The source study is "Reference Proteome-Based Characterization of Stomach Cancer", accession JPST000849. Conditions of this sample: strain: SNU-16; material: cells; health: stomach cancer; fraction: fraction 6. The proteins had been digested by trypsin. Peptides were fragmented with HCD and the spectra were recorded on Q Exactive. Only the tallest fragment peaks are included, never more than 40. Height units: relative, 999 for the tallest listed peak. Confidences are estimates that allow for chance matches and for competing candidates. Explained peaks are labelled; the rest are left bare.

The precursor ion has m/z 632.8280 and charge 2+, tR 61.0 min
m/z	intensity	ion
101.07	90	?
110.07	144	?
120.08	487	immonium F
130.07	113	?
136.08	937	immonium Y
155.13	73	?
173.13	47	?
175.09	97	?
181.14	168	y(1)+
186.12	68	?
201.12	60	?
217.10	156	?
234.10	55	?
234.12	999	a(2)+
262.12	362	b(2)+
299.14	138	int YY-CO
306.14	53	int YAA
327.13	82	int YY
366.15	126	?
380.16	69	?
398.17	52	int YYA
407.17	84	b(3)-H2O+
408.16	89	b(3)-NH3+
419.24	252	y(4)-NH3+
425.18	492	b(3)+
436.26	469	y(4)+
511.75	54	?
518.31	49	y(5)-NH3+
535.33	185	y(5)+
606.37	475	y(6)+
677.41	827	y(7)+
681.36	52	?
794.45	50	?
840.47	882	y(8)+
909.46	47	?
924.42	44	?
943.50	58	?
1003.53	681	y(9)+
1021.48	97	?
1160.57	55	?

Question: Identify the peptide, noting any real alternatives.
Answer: NFYYAAVPSAR(+6.02)
Confidence in the match: 0.99